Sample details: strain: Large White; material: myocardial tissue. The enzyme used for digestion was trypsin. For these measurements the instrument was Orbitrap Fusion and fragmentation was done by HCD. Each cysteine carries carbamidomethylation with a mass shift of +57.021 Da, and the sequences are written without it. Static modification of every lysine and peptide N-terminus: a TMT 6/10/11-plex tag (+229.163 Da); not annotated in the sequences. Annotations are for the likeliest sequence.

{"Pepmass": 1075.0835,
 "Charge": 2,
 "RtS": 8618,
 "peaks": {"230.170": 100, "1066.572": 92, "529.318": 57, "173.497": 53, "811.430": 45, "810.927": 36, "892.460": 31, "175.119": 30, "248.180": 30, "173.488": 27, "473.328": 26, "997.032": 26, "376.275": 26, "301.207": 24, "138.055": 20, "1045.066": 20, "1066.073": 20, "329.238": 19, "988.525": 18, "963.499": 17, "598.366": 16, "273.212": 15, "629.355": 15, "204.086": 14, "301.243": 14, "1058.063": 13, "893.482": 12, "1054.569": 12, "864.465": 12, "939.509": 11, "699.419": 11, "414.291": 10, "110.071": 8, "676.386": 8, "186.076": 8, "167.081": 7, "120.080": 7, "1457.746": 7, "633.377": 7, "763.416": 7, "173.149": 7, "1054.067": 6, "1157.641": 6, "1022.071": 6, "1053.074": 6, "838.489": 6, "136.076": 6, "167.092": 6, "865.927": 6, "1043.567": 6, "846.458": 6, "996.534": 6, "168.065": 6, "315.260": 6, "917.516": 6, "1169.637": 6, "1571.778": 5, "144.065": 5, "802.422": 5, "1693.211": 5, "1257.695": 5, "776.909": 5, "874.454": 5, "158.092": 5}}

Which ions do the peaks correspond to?
120.080 = imm(F), 158.092 = y1-NH3, 175.119 = y1, 230.170 = intact tag, 273.212 = a1, 301.207 = b1, 414.291 = b2, 529.318 = b3, 598.366 = y5, 629.355 = y11²⁺, 676.386 = b4, 763.416 = b5, 810.927 = y14²⁺, 811.430 = y14²⁺ 13C, 838.489 = y7-NH3, 864.465 = a6, 874.454 = b6-H2O, 892.460 = b6, 963.499 = b7, 1066.073 = prec-H2O²⁺, 1066.572 = prec-NH3²⁺, 1169.637 = y10-NH3, 1257.695 = y11

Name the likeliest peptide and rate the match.
  ALDFSEAPSFTRPLVNR	0.99

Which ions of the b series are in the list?
b1, b2, b3, b4, b5, b6 and b7.

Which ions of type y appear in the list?
y1, y5, y11 and y14.

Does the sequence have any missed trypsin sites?
No missed cleavages.